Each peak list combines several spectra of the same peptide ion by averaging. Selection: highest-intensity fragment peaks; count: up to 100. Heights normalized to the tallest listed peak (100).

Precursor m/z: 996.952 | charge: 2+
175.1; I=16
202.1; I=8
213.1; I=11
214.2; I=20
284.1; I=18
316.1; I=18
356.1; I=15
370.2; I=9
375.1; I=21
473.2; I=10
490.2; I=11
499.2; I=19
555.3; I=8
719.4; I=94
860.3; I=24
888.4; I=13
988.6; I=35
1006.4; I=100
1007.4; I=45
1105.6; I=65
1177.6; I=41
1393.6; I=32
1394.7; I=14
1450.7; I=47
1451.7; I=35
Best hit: DGEQLGGC[Carbamidomethyl]AVGETPFAAGEK (prob. 90%)
Formula: C83H129N23O32S
Order not fixed by the main ion series: D1-L5, G7-A9, G11-T13, P14-K20
Fragment annotation: b3-H2O (284.1); y3-NH3 (316.1); y7 (719.4); a9 (860.3); b9 (888.4); y10 (1006.4); y10 13C (1007.4); y11 (1105.6); y14 (1393.6); y14 13C (1394.7); y15 (1450.7); y15 13C (1451.7)

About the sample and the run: The material is from Zea mays. Precursor fragmentation: HCD. Fragment masses are of low resolution, good to about 0.5 m/z.